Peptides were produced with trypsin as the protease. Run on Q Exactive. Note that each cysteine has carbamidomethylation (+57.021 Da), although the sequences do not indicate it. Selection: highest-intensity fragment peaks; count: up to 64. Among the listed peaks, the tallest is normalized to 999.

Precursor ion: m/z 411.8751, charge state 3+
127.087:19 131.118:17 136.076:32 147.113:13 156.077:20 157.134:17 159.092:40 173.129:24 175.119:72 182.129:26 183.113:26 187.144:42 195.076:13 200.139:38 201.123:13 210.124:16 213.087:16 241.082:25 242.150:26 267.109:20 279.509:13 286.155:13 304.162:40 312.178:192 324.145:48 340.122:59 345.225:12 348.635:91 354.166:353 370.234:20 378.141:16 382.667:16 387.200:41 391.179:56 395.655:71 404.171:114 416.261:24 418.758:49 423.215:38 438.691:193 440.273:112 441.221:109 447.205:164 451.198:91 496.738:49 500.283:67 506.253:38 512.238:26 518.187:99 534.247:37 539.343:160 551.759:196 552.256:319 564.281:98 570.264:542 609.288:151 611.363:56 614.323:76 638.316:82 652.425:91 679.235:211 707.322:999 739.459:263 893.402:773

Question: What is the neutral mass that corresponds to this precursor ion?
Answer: That works out to 1232.603 Da: (m/z − 1.00728) × 3.

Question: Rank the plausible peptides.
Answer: {"IQVWHEEHR": 0.99}

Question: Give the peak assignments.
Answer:
y5: 707.322
y6: 893.402
y4: 570.264
y5²⁺: 354.166
y4-H2O: 552.256
y8-H2O²⁺: 551.759
y6-NH3²⁺: 438.691
y2: 312.178
y6²⁺: 447.205
y3: 441.221
y1: 175.119
y7²⁺: 496.738
int(WH): 324.145
imm. W: 159.092
y3-H2O: 423.215
b2: 242.150
int(HE): 267.109
int(VW): 286.155

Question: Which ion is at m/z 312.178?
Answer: m/z 312.178: y2, the last 2 residues (HR), charge 1+.